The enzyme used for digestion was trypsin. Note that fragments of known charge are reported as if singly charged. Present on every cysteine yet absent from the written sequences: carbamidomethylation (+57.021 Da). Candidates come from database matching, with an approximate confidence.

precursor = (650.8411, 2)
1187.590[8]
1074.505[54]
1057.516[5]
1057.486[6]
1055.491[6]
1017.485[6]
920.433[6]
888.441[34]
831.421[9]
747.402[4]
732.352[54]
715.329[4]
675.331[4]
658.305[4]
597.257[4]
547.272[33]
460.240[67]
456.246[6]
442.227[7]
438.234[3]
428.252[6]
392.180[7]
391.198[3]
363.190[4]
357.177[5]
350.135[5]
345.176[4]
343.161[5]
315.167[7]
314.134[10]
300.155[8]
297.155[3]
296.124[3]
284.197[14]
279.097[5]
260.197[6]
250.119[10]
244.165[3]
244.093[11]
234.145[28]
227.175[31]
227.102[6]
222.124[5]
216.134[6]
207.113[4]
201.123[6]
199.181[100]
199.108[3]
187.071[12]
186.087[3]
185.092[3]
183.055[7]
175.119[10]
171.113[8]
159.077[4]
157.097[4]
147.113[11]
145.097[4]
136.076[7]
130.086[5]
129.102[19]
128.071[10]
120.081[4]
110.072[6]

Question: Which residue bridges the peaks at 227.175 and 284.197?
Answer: Observed 57.022, residue mass 57.021, matched to glycine (G).

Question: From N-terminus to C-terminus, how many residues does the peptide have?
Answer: 13 residues in total.

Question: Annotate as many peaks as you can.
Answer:
y1 +K 147.113
y2 +S 234.145
y3 +E 363.190
y4 +P 460.240
y5 +S 547.272
y6 +Q 675.331
y7 +G 732.352
y8 +V 831.421
y9 +G 888.441
y10 +E 1017.485
y11 +G 1074.505
y12 +L 1187.590
b2 +IL 227.175
b3 +G 284.197
y1-H2O 129.102
y1-NH3 130.086
y2-H2O 216.134
y3-H2O 345.176
y4-H2O 442.227
y6-NH3 658.305
y7-NH3 715.329
y11-NH3 1057.486
a2 199.181
internal GV 157.097
internal GE-CO 159.077
internal LG 171.113
internal SP 185.092
internal GQ 186.087
internal GE 187.071
internal PE-CO 199.108
internal PE 227.102
internal GEG 244.093
internal SPE-H2O 296.124
internal LGE 300.155
internal SPE 314.134
internal GEGV 343.161
internal LGEG 357.177

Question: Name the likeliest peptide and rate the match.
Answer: ILGEGVGQSPESK
ID confidence: firm

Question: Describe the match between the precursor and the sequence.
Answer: Theoretical m/z = 650.8408, thus error = +0.5 ppm.